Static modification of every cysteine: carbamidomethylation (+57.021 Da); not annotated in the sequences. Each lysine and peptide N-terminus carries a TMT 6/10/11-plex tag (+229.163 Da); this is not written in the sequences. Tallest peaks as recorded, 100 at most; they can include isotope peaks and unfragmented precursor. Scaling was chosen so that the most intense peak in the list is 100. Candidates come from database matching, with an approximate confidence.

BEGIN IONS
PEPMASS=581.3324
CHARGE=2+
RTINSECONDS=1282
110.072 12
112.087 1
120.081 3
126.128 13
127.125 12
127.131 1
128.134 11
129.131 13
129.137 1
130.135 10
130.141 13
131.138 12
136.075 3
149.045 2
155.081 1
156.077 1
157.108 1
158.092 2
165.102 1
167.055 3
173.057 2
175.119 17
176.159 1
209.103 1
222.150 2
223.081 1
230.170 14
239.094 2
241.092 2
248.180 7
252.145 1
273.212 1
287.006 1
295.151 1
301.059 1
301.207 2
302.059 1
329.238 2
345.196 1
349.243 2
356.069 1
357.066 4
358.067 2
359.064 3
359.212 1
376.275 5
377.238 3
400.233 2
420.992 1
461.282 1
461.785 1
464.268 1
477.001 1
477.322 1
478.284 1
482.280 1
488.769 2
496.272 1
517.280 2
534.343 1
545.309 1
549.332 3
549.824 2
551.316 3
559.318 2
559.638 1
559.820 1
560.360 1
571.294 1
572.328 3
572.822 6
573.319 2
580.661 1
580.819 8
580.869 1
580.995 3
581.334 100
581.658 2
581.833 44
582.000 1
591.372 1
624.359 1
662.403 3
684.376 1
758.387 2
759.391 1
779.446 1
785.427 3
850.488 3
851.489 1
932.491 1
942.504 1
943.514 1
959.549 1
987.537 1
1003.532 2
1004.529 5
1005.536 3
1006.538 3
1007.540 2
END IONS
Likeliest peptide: FTITSAHR (0.99)
Chemical formula: C49[13C]4H85N14[15N]O14
Calculated monoisotopic mass: 1160.6505 Da
Error: -0.2 ppm
Backbone bonds with an ion: 6 of 7
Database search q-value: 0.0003
From protein: N5-carboxyaminoimidazole ribonucleotide mutase (purE, A0ABX6NHQ3)
Observed mass: 1160.650 Da
Residues the ladder does not order: T4-S5
Annotation: 110.07 is imm(H) | 112.09 is imm(R-NH3) | 120.08 is imm(F) | 126.13 is tag reporter | 127.13 is tag reporter | 127.13 is tag reporter | 128.13 is tag reporter | 129.13 is tag reporter | 129.14 is tag reporter | 130.14 is tag reporter | 130.14 is tag reporter | 131.14 is tag reporter | 157.11 is y1-H2O+ | 158.09 is y1-NH3+ | 175.12 is y1+ | 230.17 is tag ion | 295.15 is y2-NH3+ | 349.24 is a1+ | 377.24 is b1+ | 478.28 is b2+ | 571.29 is y5+ | 572.33 is parent-H2O++ | 572.82 is parent-NH3++ | 573.32 is parent-NH3++ isotope | 581.33 is parent++ | 581.83 is parent++ isotope | 591.37 is b3+ | 684.38 is y6+ | 779.45 is b5+ | 785.43 is y7+ | 850.49 is b6+ | 851.49 is b6+ isotope | 959.55 is a7+ | 987.54 is b7+

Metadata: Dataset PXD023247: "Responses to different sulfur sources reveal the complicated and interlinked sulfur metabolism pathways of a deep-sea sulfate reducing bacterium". Sample: Oceanidesulfovibrio marinus. Experimental condition: run type: fraction series; strain: CS1; material: cells. Proteins were digested with trypsin. Instrument used: Q Exactive Plus. Fragmentation used: HCD.